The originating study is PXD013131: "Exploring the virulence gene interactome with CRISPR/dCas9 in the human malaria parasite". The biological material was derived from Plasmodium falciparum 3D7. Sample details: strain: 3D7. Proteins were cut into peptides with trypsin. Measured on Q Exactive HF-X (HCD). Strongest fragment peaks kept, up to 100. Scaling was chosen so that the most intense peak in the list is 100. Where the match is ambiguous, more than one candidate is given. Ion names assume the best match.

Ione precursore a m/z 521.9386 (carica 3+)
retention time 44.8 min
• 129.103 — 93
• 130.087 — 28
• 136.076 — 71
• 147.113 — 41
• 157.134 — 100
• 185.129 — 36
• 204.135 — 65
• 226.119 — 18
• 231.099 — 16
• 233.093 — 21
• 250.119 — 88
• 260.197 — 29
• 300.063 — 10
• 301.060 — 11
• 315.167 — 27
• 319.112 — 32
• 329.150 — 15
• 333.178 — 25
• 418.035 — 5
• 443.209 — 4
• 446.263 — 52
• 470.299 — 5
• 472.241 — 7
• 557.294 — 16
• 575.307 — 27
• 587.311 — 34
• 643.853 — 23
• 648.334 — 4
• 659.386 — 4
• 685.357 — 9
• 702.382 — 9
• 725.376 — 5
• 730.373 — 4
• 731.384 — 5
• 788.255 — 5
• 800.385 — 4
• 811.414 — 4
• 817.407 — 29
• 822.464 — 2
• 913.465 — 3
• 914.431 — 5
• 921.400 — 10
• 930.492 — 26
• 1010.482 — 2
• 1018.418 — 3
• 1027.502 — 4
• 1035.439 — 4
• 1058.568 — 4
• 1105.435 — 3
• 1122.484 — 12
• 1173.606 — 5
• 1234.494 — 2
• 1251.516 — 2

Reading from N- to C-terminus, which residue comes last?
Lysine, K.

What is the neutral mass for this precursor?
1562.794 Da, found by subtracting 1.00728 from the m/z and multiplying the difference by 3.

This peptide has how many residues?
13 amino acid residues.

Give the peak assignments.
y1-H2O = 129.103, y1-NH3 = 130.087, imm Y = 136.076, y1 = 147.113, a2 = 250.119, y2 = 260.197, y4 = 446.263, internal IDKL = 470.299, internal DKLD = 472.241, y5-NH3 = 557.294, y10^2+ = 587.311, y11^2+ = 643.853, y6-NH3 = 685.357, y6 = 702.382, b6-NH3 = 730.373, y7-NH3 = 800.385, y7 = 817.407, y8-NH3 = 913.465, y8 = 930.492, y10 = 1173.606

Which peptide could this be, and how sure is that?
NYIDKLDQQGELK
Posterior probability: 99%

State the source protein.
Rhoptry-associated leucine zipper-like protein 1 (PF3D7_0722200, Q8IBN1), residues 367 to 379.

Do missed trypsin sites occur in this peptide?
Count: 1. Location: after K5.